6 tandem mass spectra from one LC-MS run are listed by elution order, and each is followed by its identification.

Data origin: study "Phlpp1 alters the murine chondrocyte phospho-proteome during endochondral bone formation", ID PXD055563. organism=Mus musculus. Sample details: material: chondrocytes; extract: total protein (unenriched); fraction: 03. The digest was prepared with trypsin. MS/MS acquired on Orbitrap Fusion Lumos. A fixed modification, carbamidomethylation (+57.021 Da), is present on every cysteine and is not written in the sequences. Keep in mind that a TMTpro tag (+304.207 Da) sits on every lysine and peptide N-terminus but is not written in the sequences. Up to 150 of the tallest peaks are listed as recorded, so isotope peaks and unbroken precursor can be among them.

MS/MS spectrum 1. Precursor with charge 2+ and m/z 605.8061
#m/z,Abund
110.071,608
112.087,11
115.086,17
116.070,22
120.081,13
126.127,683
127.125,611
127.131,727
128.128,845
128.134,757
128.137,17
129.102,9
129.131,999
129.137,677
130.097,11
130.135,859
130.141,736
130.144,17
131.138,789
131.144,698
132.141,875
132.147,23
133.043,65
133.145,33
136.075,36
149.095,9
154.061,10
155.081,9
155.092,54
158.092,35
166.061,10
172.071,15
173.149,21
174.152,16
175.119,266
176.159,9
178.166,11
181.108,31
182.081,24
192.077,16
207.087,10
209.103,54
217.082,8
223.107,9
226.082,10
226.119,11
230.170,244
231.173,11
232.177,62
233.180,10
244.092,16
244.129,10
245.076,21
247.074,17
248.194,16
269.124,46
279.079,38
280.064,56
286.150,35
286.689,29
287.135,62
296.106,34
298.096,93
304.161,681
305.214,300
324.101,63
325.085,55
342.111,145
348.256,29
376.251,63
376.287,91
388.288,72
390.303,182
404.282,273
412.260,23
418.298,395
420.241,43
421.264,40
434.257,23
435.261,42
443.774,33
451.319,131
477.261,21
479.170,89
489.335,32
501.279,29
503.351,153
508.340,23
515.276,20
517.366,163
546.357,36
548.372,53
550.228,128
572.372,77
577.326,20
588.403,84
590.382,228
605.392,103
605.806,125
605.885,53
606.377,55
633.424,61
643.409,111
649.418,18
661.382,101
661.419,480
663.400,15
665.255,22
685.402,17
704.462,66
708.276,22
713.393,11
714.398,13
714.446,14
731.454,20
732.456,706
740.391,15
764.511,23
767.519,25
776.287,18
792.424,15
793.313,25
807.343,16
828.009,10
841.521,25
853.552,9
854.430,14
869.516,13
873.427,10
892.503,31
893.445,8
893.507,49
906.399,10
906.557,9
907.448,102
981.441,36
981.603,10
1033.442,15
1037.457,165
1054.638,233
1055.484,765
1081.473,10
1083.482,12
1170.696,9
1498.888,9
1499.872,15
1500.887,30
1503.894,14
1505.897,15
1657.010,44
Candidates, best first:
#1 LQDMDER - 99%
PTMs: only the fixed ones
Matched intensity: 62%
Organism: Mus musculus
Annotation: y1 = 175.119; y2 = 304.161; y4 = 550.228; y5 = 665.255; y6 = 793.313; b1 = 418.298; b2 = 546.357; b3 = 661.382; b4 = 792.424; b5 = 907.448; y1-NH3 = 158.092; y2-H2O = 286.150; y2-NH3 = 287.135; y6-NH3 = 776.287; a1 = 390.303; p++ = 605.806; imm(R-NH3) = 112.087; tag ion = 305.214; reporter = 126.127; reporter = 127.125; reporter = 127.131; reporter = 128.128; reporter = 128.134; reporter = 128.137; reporter = 129.131; reporter = 129.137; reporter = 130.135; reporter = 130.141; reporter = 130.144; reporter = 131.138; reporter = 131.144; reporter = 132.141; reporter = 132.147; reporter = 133.145

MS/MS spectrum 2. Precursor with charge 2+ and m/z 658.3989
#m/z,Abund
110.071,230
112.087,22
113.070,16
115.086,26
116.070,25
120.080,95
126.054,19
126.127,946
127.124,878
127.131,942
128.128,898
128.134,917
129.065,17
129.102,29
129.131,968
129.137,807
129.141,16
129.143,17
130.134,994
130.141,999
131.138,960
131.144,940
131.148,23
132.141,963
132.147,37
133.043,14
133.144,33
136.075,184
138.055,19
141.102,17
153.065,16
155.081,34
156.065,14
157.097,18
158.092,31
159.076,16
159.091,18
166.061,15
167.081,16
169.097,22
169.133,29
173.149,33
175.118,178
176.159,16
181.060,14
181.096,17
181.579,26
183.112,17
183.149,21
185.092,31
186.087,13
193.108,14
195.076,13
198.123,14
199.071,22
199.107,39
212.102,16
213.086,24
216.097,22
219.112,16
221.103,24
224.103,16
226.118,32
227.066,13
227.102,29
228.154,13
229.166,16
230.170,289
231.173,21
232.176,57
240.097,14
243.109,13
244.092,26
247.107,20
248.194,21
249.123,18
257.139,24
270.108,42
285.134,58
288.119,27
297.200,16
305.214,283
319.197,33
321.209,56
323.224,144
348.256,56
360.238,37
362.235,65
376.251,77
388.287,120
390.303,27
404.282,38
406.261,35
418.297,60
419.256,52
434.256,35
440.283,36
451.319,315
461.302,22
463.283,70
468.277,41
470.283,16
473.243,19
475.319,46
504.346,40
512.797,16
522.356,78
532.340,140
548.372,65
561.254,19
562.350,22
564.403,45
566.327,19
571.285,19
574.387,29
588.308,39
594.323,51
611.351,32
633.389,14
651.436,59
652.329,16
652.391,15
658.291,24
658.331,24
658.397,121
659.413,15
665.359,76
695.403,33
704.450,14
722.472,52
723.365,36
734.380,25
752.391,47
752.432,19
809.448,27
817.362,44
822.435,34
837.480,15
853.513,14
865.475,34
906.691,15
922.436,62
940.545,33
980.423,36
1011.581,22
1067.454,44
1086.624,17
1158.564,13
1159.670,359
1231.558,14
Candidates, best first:
#1 ASMASLK - 99%
PTMs: only the fixed ones
Matched intensity: 74%
Organism: Mus musculus
Annotation: y1 = 451.319; y2 = 564.403; y3 = 651.436; y4 = 722.472; y5 = 853.513; y6 = 940.545; b1 = 376.251; b2 = 463.283; b3 = 594.323; b4 = 665.359; b5 = 752.391; b6 = 865.475; b5-H2O = 734.380; a1 = 348.256; a3 = 566.327; a6 = 837.480; p++ = 658.397; tag ion = 305.214; reporter = 126.127; reporter = 127.124; reporter = 127.131; reporter = 128.128; reporter = 128.134; reporter = 129.131; reporter = 129.137; reporter = 129.141; reporter = 129.143; reporter = 130.134; reporter = 130.141; reporter = 131.138; reporter = 131.144; reporter = 131.148; reporter = 132.141; reporter = 132.147; reporter = 133.144

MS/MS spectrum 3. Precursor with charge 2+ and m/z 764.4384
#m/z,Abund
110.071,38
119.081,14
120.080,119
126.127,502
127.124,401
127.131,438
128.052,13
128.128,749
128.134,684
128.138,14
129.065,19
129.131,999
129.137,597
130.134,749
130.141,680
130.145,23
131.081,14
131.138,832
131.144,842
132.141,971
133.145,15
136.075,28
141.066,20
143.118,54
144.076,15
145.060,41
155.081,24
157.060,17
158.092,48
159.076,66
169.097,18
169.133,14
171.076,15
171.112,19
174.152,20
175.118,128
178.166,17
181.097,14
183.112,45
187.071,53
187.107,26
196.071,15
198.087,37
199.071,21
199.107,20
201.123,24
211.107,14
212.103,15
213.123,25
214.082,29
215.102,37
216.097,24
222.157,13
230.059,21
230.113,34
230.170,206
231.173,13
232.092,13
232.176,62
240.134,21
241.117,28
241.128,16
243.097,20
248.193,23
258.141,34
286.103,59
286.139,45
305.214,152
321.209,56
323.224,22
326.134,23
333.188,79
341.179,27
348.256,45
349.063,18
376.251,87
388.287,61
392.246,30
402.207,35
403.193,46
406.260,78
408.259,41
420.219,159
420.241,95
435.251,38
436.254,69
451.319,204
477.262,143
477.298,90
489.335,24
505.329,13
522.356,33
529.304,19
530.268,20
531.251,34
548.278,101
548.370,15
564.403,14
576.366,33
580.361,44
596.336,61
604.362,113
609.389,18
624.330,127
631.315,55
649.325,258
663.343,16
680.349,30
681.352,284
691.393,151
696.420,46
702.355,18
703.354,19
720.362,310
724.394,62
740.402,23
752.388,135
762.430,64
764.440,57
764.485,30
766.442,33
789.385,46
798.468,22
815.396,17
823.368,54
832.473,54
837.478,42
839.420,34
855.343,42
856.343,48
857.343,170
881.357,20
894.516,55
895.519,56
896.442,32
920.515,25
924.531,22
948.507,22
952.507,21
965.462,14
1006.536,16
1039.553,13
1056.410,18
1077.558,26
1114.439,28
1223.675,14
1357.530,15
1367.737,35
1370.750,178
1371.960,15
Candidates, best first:
#1 TAVDAWEK - 90%
PTMs: only the fixed ones
Matched intensity: 63%
Organism: Mus musculus
Annotation: y1 = 451.319; y2 = 580.361; y3 = 766.442; y4 = 837.478; y5 = 952.507; b1 = 406.260; b2 = 477.298; b3 = 576.366; b4 = 691.393; b5 = 762.430; b6 = 948.507; b7 = 1077.558; a3 = 548.370; a6 = 920.515; p++ = 764.440; tag ion = 305.214; reporter = 126.127; reporter = 127.124; reporter = 127.131; reporter = 128.128; reporter = 128.134; reporter = 128.138; reporter = 129.131; reporter = 129.137; reporter = 130.134; reporter = 130.141; reporter = 130.145; reporter = 131.138; reporter = 131.144; reporter = 132.141; reporter = 133.145

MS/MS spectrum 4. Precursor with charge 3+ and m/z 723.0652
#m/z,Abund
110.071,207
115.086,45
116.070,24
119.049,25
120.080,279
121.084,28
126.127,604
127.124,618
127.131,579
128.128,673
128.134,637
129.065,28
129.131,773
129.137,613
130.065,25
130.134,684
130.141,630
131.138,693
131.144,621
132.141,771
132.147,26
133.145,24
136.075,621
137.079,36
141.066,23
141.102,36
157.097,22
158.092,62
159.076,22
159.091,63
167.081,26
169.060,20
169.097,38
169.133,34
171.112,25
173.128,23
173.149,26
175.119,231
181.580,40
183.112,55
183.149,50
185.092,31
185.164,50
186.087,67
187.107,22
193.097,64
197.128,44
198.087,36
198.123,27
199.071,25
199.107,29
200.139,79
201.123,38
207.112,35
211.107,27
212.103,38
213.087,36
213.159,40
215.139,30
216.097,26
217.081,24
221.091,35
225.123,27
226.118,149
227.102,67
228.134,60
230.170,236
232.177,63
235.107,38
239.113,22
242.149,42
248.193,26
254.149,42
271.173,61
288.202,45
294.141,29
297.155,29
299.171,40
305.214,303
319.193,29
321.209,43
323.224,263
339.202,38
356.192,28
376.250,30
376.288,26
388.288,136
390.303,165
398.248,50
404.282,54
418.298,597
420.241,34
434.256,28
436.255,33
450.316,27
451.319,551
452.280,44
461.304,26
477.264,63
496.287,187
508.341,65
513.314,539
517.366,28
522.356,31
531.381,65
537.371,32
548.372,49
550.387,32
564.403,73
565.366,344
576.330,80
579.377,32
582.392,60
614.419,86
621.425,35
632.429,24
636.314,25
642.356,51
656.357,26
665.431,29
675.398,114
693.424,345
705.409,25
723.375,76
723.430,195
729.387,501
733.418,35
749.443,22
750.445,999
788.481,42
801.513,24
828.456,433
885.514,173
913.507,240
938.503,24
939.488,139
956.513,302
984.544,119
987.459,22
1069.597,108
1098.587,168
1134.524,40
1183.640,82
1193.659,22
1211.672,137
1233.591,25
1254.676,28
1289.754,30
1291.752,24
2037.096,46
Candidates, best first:
#1 LFQGYANLQVSEPQIR - 99%
PTMs: only the fixed ones
Matched intensity: 79%
Organism: Mus musculus
Annotation: y1 = 175.119; y2 = 288.202; y4 = 513.314; y5 = 642.356; y6 = 729.387; y7 = 828.456; y8 = 956.513; y9 = 1069.597; y10 = 1183.640; y11 = 1254.676; b1 = 418.298; b2 = 565.366; b3 = 693.424; b4 = 750.445; b5 = 913.507; b6 = 984.544; b7 = 1098.587; b8 = 1211.672; y1-NH3 = 158.092; y2-NH3 = 271.173; y3-H2O = 398.248; y4-NH3 = 496.287; y6-H2O++ = 356.192; y8-H2O = 938.503; y8-NH3 = 939.488; b4-NH3 = 733.418; b8-H2O = 1193.659; a1 = 390.303; a2 = 537.371; a3 = 665.431; a5 = 885.514; int. VS-H2O = 169.097; int. QG = 186.087; int. VS = 187.107; int. GY-CO = 193.097; int. PQ-CO = 198.123; int. SE-H2O = 199.071; int. EP-CO = 199.107; int. NL-CO = 200.139; int. YA-CO = 207.112; int. SE = 217.081; int. GY = 221.091; int. PQ = 226.118; int. EP = 227.102; int. NL = 228.134; int. YA = 235.107; int. LQ = 242.149; int. ANL = 299.171; int. PQI = 339.202; imm(F) = 120.080; imm(Y) = 136.075; tag ion = 305.214; reporter = 126.127; reporter = 127.124; reporter = 127.131; reporter = 128.128; reporter = 128.134; reporter = 129.131; reporter = 129.137; reporter = 130.134; reporter = 130.141; reporter = 131.138; reporter = 131.144; reporter = 132.141; reporter = 132.147; reporter = 133.145; imm(F) isotope = 121.084; imm(Y) isotope = 137.079

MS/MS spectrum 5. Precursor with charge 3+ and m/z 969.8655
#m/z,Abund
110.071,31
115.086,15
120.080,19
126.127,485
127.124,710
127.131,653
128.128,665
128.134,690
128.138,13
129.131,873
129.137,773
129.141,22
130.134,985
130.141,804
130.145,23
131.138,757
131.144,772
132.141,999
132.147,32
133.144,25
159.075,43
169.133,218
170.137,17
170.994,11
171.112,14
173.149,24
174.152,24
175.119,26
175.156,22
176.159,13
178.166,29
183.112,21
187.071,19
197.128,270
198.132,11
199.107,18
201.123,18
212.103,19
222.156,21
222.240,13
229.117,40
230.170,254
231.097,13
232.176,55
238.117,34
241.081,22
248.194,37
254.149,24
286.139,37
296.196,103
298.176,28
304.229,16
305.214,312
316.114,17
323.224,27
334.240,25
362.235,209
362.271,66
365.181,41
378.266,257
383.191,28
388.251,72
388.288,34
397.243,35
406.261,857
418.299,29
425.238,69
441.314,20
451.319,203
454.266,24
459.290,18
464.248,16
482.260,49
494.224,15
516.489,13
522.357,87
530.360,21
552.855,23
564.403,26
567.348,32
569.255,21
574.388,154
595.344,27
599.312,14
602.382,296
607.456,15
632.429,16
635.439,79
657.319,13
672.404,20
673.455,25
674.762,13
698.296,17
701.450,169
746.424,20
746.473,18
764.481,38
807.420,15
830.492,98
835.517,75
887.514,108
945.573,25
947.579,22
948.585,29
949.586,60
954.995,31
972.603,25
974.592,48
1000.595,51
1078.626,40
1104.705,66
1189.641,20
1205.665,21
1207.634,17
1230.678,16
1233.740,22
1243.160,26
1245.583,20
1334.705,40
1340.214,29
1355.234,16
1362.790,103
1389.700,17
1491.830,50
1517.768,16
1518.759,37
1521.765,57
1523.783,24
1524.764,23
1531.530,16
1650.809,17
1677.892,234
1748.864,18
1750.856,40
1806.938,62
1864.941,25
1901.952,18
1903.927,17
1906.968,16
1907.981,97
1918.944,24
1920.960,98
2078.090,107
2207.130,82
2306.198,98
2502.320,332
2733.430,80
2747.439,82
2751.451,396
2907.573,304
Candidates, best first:
#1 TPVVEGLTEGEEEELRAELAK - 99%
PTMs: only the fixed ones
Matched intensity: 83%
Organism: Mus musculus
Annotation: y1 = 451.319; y2 = 522.357; y3 = 635.439; y4 = 764.481; y5 = 835.517; y7 = 1104.705; y7++ = 552.855; y8 = 1233.740; y9 = 1362.790; y10 = 1491.830; y10++ = 746.424; y12 = 1677.892; y13 = 1806.938; y14 = 1907.981; y16 = 2078.090; y17 = 2207.130; y18 = 2306.198; y20 = 2502.320; b1 = 406.261; b3 = 602.382; b4 = 701.450; b5 = 830.492; b6 = 887.514; b7 = 1000.595; b9 = 1230.678; y4-H2O = 746.473; y6-NH3 = 974.592; y20-NH3++ = 1243.160; a1 = 378.266; a3 = 574.388; a4 = 673.455; a7 = 972.603; p = 2907.573; int. EG-CO = 159.075; int. PV-CO = 169.133; int. GL = 171.112; int. EG = 187.071; int. PV = 197.128; int. VE-CO = 201.123; int. VE = 229.117; int. TE = 231.097; int. VEG = 286.139; int. PVV = 296.196; int. EGE = 316.114; int. PVVE = 425.238; int. PVVEG = 482.260; int. PVVEGL = 595.344; tag ion = 305.214; reporter = 126.127; reporter = 127.124; reporter = 127.131; reporter = 128.128; reporter = 128.134; reporter = 128.138; reporter = 129.131; reporter = 129.137; reporter = 129.141; reporter = 130.134; reporter = 130.141; reporter = 130.145; reporter = 131.138; reporter = 131.144; reporter = 132.141; reporter = 132.147; reporter = 133.144; int. PV-CO isotope = 170.137; int. PV isotope = 198.132

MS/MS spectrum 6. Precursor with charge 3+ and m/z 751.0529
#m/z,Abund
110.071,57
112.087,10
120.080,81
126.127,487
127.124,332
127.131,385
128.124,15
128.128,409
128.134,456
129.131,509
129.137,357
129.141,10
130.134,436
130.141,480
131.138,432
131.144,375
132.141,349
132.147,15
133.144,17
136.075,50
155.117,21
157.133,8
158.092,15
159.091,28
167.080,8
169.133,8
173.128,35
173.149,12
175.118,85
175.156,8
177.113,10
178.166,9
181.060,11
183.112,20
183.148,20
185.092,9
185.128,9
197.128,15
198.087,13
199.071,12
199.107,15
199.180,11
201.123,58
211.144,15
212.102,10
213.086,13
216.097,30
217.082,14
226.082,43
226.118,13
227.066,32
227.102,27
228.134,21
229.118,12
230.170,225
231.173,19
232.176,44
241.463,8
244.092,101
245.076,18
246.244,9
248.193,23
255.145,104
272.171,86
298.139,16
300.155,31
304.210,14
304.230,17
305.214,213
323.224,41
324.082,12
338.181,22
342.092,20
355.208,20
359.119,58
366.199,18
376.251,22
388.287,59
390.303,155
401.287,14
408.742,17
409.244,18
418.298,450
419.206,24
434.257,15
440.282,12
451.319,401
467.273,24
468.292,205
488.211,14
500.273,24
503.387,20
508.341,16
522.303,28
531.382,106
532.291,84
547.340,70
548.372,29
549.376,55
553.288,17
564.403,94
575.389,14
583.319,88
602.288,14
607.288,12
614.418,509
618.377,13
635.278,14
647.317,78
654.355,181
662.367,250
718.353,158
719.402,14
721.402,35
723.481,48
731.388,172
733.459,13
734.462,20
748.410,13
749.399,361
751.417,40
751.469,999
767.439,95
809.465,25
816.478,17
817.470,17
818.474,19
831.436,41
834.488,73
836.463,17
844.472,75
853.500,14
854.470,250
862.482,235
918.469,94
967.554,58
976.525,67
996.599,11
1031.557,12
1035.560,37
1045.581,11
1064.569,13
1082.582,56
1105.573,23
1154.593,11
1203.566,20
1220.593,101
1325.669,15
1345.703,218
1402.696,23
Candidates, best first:
#1 IEDSINEDLSLADLM(ox)PR - 99%
PTMs: oxidation on M15
Matched intensity: 67%
Annotation: y1 = 175.118; y2 = 272.171; y3 = 419.206; y4 = 532.291; y5 = 647.317; y6 = 718.353; y7 = 831.436; y8 = 918.469; y9 = 1031.557; b1 = 418.298; b2 = 547.340; b3 = 662.367; b4 = 749.399; b5 = 862.482; b6 = 976.525; b7 = 1105.573; b8 = 1220.593; y1-NH3 = 158.092; y2-NH3 = 255.145; y3-CH4SO = 355.208; y4-CH4SO = 468.292; y5-CH4SO = 583.319; y6-CH4SO = 654.355; y7-CH4SO = 767.439; y8-CH4SO = 854.470; y9-CH4SO = 967.554; y10-CH4SO = 1082.582; y12-CH4SO = 1325.669; b4-H2O = 731.388; b5-H2O = 844.472; b8-NH3 = 1203.566; b10-H2O = 1402.696; a1 = 390.303; a4 = 721.402; a5 = 834.488; int. LAD = 300.155; int. NED = 359.119; imm(R-NH3) = 112.087; tag ion = 305.214; reporter = 126.127; reporter = 127.124; reporter = 127.131; reporter = 128.124; reporter = 128.128; reporter = 128.134; reporter = 129.131; reporter = 129.137; reporter = 129.141; reporter = 130.134; reporter = 130.141; reporter = 131.138; reporter = 131.144; reporter = 132.141; reporter = 132.147; reporter = 133.144